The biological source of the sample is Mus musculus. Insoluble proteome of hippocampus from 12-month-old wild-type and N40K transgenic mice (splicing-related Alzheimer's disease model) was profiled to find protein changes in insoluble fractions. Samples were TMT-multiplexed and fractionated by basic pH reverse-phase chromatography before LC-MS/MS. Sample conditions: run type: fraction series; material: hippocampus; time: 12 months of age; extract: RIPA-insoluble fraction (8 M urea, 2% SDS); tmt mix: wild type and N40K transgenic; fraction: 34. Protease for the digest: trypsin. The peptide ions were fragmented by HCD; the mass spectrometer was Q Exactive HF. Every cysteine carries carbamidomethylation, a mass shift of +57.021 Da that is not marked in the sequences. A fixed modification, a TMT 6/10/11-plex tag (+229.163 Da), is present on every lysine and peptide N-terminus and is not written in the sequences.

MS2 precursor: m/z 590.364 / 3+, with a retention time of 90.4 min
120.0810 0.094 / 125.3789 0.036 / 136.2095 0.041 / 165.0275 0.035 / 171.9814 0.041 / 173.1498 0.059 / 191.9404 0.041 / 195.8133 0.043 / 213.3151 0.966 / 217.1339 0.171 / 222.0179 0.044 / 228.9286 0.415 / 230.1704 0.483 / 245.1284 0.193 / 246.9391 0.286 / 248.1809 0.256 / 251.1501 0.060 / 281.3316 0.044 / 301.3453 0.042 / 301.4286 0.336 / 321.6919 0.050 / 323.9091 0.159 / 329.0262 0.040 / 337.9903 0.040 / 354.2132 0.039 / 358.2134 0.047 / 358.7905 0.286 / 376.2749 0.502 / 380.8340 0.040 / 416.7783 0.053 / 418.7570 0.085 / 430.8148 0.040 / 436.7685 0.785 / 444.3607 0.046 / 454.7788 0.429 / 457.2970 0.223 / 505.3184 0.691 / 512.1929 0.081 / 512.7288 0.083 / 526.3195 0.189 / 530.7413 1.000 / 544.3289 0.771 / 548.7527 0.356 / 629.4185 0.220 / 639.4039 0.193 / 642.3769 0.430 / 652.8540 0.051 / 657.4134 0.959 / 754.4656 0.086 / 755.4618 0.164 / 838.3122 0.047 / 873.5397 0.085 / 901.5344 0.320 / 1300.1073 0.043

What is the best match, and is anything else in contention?
NLSLPFILHEK
Estimated confidence: 0.99

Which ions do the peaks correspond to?
y1 376.27 | y2 505.32 | y3 642.38 | y3++ 321.69 | y4 755.46 | b2 457.30 | b3 544.33 | b4 657.41 | b5 754.47 | b6 901.53 | b3-H2O 526.32 | b4-H2O 639.40 | a4 629.42 | a6 873.54 | LPF internal 358.21 | F immonium 120.08 | cleaved tag 230.17

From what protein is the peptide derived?
Cationic amino acid transporter 2 (Slc7a2, P18581), residues 643 to 653.

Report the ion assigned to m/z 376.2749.
The peak at m/z 376.2749 is the ion y1, which here means the last residue (K), charge 1+.